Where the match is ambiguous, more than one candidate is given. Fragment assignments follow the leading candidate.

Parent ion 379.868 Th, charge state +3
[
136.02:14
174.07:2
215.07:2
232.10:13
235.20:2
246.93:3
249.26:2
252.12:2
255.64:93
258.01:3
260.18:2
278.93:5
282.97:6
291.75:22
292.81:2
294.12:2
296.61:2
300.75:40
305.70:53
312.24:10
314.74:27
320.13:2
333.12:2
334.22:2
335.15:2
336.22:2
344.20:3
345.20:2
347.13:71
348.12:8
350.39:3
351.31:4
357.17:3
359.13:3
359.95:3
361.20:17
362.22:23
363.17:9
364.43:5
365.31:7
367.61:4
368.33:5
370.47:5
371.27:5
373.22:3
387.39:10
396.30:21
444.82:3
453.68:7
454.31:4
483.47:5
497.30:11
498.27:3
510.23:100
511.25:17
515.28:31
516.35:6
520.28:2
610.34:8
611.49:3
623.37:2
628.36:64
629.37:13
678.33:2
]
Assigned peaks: 232.10 y(2)+ +GR | 347.13 y(3)+ +D | 510.23 y(4)+ +Y | 255.64 y(4)++ | 623.37 y(5)+ +L | 312.24 y(5)++ | 515.28 b(5)+ | 628.36 b(6)+ +L | 314.74 b(6)++ | 453.68 b(8)++ +YD | 497.30 b(5)-H2O+ | 610.34 b(6)-H2O+ | 305.70 b(6)-H2O++ | 387.39 b(7)-H2O++ | 396.30 b(7)++ or b(4)-H2O+ | 136.02 Y immonium | 511.25 y(4)+ isotope | 516.35 b(5)+ isotope | 611.49 b(6)-H2O+ isotope | 629.37 b(6)+ isotope
First choice: DGKLTLYDGR (confidence 99%)
Mods: none
Molecular formula: C49H80N14O17
Theoretical neutral mass: 1136.5826 Da
Share of listed intensity explained: 71%
Backbone bonds with an ion: 4 of 9
Precursor neutral mass: 1136.582 Da

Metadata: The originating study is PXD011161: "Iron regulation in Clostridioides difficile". The sample was taken from Clostridioides difficile 050-P50-2011. Experimental condition: material: cells (cytoplasmic proteome); genotype: wild type; treatment: low iron; dose: 0.2 µM iron; time: exponential growth phase; medium: Clostridium difficile minimal medium (CDMM). Digested with trypsin. Acquired on LTQ Orbitrap Elite with CID. MS2 resolution: low (0.5 m/z tolerance).